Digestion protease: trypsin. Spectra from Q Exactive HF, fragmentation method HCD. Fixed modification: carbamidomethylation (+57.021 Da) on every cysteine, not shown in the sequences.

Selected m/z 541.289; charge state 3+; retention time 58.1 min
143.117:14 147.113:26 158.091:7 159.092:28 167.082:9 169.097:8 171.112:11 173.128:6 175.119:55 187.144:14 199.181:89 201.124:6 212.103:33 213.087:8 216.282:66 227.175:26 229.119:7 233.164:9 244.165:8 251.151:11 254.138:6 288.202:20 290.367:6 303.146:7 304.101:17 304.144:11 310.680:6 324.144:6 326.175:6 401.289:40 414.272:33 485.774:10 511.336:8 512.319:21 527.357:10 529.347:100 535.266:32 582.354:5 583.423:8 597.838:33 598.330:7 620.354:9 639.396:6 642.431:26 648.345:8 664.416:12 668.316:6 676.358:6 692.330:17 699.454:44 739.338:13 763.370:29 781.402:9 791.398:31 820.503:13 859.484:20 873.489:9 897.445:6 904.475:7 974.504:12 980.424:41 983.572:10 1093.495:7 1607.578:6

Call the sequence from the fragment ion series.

Given a precursor m/z of 541.289 and a charge of 3+, the neutral mass equals 1620.845 Da.

y ions: C-terminus first, starting mass water plus a proton (19.018):
y1 175.119: +156.101 = R
y2 288.202: +113.083 = L/I
y3 401.289: +113.087 = L/I
y4 529.347: +128.058 = Q
y5 642.431: +113.084 = L/I
y6 699.454: +57.023 = G
y7 859.484: +160.030 = C(+57.02)
y8 974.504: +115.020 = D
The gap from the last y ion to the whole peptide (MH+) is 647.35, which corresponds to an unassigned stretch

b ions, from the N-terminus, starting at a proton (1.007):
b ion 535.266: +534.259 = an unassigned stretch
b ion 648.345: +113.079 = L/I
b ion 763.370: +115.025 = D
b ion 980.424: +217.054 = a gap that could be C(+57.02) + G
b ion 1093.495: +113.071 = L/I

Reading, N- to C-terminus: [534.259 Da]LDCGLQLLR (unresolved stretches are given as masses). Any L could be I.

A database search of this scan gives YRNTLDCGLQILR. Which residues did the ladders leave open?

Gap 534.259 -> YRNT (534.255)
The peptide's calculated mass is 1620.841 Da.

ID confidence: 99%
Explained peaks:
ion	m/z
y1-NH3	158.091
y1	175.119
y2	288.202
b2-NH3	303.146
y3	401.289
y4-H2O	511.336
y4-NH3	512.319
y4	529.347
b4	535.266
a5	620.354
y5	642.431
b5	648.345
y6	699.454
b6	763.370
y7	859.484
y8	974.504
b8	980.424
b9	1093.495